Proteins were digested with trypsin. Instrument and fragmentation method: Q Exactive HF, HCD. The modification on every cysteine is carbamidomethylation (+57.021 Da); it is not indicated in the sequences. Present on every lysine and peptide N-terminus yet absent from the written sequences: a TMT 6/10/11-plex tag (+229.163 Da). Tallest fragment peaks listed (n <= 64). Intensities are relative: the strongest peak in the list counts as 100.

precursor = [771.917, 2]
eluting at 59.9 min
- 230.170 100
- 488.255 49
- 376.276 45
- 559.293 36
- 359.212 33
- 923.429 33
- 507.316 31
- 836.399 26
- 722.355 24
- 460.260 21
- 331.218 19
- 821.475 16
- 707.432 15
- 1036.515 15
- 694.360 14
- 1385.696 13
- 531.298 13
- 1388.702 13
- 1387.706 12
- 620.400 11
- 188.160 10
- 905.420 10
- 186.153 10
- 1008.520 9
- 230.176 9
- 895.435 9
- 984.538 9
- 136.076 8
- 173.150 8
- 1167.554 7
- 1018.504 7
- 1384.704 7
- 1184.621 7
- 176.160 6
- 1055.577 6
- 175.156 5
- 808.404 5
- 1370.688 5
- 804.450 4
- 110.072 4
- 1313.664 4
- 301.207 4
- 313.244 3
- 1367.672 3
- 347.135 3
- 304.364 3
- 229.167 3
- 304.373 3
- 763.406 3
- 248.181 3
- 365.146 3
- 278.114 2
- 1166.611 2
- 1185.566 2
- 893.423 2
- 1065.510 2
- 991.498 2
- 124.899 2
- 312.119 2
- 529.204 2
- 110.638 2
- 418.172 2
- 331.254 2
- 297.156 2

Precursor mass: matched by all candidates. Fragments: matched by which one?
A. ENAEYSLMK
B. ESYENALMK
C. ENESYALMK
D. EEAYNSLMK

The peptide is EEAYNSLMK (D). b and y ions matched: 10 for A, 8 for B, 8 for C and 16 for D.

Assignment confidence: firm, 99%
Fragment ions: y1 (376.276), y2 (507.316), y3 (620.400), y4 (707.432), y5 (821.475), y6 (984.538), y7 (1055.577), y8 (1184.621), b1 (359.212), b2 (488.255), b3 (559.293), b4 (722.355), b5 (836.399), b6 (923.429), b7 (1036.515), b8 (1167.554), y5-NH3 (804.450), y8-H2O (1166.611), b6-H2O (905.420), b7-H2O (1018.504), a1 (331.218), a2 (460.260), a3 (531.298), a4 (694.360), a5 (808.404), a6 (895.435), a7 (1008.520), precursor-NH3^2 (763.406), internal YN (278.114), internal YNS-H2O (347.135), internal YNS (365.146), Imm-Y (136.076), tag ion (230.170)